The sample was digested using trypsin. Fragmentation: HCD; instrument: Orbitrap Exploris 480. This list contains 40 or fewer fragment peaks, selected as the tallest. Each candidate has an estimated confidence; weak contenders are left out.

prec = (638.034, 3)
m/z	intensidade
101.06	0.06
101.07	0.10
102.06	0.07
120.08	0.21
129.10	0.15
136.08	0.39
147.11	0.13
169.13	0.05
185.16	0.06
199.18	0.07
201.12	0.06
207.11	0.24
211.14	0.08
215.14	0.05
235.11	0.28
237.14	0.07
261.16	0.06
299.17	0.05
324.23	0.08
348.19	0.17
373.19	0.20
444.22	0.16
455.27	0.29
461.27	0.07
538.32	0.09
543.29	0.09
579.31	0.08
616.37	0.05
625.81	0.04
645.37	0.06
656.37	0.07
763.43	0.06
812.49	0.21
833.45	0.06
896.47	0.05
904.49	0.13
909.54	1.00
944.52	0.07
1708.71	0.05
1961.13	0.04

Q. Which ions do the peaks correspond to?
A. immonium Q at 101.07; immonium F at 120.08; y1-18 at 129.10; immonium Y at 136.08; y1 at 147.11; a2 at 207.11; int. LP at 211.14; b2 at 235.11; int. QAV at 299.17; int. ILP at 324.23; b3 at 348.19; int. PFQ at 373.19; int. PFQA at 444.22; y9^2 at 455.27; b4 at 461.27; int. PFQAV at 543.29; int. PPVGID at 579.31; y6 at 616.37; y8 at 812.49; b7 at 833.45; b8 at 904.49; y9 at 909.54

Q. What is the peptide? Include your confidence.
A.
1) AYILPFQAVPPVGIDALK [almost certain]

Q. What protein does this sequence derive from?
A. Arsenical pump-driving ATPase (arsA, Q1MAP0, Rhizobium johnstonii), residues 565 to 582 (shared; other genes: 1).

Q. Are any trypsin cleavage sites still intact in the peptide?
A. It has none.

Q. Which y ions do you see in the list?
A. y1, y6, y8 and y9.